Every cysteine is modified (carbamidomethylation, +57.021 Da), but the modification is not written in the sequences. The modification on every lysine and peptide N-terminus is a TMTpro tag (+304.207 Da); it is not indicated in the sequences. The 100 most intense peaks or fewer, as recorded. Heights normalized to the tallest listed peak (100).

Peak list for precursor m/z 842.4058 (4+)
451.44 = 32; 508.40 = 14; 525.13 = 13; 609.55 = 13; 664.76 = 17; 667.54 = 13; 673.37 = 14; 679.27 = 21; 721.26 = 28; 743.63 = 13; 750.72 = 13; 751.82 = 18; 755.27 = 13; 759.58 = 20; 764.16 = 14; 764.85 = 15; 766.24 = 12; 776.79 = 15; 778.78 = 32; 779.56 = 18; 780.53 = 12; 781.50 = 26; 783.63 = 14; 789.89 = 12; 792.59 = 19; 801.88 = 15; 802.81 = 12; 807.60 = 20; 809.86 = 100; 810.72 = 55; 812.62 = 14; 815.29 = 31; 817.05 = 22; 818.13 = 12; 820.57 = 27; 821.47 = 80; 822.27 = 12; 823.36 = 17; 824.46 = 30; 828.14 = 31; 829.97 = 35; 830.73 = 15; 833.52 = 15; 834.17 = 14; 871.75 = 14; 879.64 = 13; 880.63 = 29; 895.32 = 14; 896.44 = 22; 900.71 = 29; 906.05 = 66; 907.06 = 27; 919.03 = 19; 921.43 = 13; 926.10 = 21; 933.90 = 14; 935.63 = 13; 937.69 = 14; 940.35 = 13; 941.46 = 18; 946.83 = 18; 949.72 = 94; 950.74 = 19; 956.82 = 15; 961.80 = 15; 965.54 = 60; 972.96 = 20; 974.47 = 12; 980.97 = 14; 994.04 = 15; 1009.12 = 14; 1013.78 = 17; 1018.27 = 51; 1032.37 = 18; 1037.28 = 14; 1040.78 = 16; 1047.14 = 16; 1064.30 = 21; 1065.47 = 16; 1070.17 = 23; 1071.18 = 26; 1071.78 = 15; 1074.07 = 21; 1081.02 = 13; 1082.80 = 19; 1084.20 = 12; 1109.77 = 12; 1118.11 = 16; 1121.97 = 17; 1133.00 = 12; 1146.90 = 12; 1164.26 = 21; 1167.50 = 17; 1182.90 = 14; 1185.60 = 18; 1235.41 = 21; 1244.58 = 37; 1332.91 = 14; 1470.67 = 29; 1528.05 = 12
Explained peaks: 667.54 (b3+), 778.78 (b10++), 781.50 (b4+), 829.97 (y20+++), 880.63 (b5+), 900.71 (y7+), 906.05 (y15++), 949.72 (y16++), 1013.78 (b14++), 1018.27 (y17++), 1082.80 (y18++), 1164.26 (y19++)
Proposed sequence: SFQNVCYEHSPLQMNNVNDLEDRPR, good, 95%
Elemental formula: C136[13C]7H221N41[15N]2O47S2; Precursor mass error: +2.9 ppm; Explained intensity: 20%; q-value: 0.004; Source protein: Nuclear body protein SP140 (SP140, Q13342); Organism: Homo sapiens; Observed mass: 3365.594 Da; Residues whose order the peaks leave open: S1-Q3, P11-M14, N15-N18, D19-R25

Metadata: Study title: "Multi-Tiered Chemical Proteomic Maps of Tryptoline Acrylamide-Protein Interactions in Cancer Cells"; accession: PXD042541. The sample material stems from Homo sapiens. The sample: strain: Ramos; material: cells. The protein sample was treated with trypsin for digestion. Frag. method: CID. Fragment masses are of low resolution, good to about 0.5 m/z.